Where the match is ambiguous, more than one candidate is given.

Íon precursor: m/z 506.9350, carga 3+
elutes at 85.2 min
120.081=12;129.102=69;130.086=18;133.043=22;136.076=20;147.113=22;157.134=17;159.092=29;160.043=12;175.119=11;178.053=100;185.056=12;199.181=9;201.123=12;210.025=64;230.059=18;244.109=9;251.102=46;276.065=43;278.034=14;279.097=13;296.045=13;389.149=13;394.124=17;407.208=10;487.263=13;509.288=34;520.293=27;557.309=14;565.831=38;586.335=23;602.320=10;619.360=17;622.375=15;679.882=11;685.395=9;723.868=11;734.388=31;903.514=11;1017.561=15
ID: C(cam)DILNSGELKNKK
Match probability: 99%
Next best: none found
Share of listed intensity explained: 36% | Backbone bonds with an ion: 6 of 12 | Protein: Pyruvate kinase (pyk, Q99TG5) | Protein positions: 144-156 | Organism: Staphylococcus aureus | Stretches of unproven order: S6-K12
Fragment assignments:
120.081=12 none;129.102=69 y1-H2O;130.086=18 y1-NH3;133.043=22 a1;136.076=20 none;147.113=22 y1;157.134=17 none;159.092=29 none;160.043=12 none;175.119=11 none;178.053=100 none;185.056=12 none;199.181=9 none;201.123=12 none;210.025=64 none;230.059=18 none;244.109=9 none;251.102=46 none;276.065=43 b2;278.034=14 none;279.097=13 none;296.045=13 none;389.149=13 b3;394.124=17 none;407.208=10 none;487.263=13 none;509.288=34 y9 2+;520.293=27 none;557.309=14 y10-NH3 2+;565.831=38 y10 2+;586.335=23 none;602.320=10 none;619.360=17 none;622.375=15 y11 2+;679.882=11 y12 2+;685.395=9 none;723.868=11 none;734.388=31 none;903.514=11 y8;1017.561=15 y9

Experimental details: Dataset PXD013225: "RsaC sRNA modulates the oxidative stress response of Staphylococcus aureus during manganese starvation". Biological source: Staphylococcus aureus. Conditions of this sample: material: cytoplasmic proteins; method: label-free nanoLC-MS/MS. Proteolysis: trypsin.